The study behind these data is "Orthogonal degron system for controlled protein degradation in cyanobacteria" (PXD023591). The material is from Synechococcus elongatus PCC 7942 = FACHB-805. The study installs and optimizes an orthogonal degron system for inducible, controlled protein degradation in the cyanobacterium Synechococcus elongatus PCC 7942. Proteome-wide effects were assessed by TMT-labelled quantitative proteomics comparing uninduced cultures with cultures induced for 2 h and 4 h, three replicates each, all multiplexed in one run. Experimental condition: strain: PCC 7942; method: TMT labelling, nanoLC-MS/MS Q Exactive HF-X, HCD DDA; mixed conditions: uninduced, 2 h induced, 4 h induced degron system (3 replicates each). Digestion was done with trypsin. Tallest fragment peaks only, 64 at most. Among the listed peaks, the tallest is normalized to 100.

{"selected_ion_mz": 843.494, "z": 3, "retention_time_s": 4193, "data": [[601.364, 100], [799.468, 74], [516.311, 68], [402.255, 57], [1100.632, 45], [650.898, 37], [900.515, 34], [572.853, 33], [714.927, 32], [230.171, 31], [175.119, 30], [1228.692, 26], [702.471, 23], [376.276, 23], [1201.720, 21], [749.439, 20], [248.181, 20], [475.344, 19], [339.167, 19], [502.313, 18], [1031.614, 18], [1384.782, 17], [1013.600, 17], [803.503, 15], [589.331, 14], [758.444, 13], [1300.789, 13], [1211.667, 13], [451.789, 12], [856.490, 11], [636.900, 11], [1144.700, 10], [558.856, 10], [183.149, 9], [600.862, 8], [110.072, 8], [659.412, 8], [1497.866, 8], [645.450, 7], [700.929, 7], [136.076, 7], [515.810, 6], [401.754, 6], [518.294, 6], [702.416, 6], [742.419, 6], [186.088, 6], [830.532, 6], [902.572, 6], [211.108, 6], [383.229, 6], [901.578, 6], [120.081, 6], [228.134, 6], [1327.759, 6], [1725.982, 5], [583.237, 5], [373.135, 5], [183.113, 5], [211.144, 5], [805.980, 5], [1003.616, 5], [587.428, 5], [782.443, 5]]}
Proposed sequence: [TMT6plex]-K[TMT6plex]TDVELGVQSLTPIATIER (confidence 0.99)
Mods: a TMT 6/10/11-plex tag on the N-terminus and a TMT 6/10/11-plex tag on K1; Explained intensity: 76%; Backbone bonds with an ion: 15 of 18; Source protein: SqdB (sqdB, Q54734); Position in protein: 37-55; Species: Synechococcus elongatus; Neutral mass: 2527.460 Da
Identified fragments: 175.12: y1 | 518.29: y4 | 589.33: y5 | 702.42: y6 | 799.47: y7 | 900.52: y8 | 1013.60: y9 | 1100.63: y10 | 1228.69: y11 | 1327.76: y12 | 1384.78: y13 | 1497.87: y14 | 749.44: y14^2 | 1725.98: y16 | 587.43: b1 | 803.50: b3 | 402.26: b3^2 | 902.57: b4 | 451.79: b4^2 | 1031.61: b5 | 516.31: b5^2 | 1144.70: b6 | 572.85: b6^2 | 1201.72: b7 | 601.36: b7^2 | 1300.79: b8 | 650.90: b8^2 | 714.93: b9^2 | 758.44: b10^2 | 782.44: y7-NH3 | 1211.67: y11-NH3 | 805.98: b11-H2O^2 | 1003.62: a5 | 183.15: PI-CO internal | 211.14: PI internal | 228.13: VQ internal | 383.23: TPIA internal | 230.17: tag ion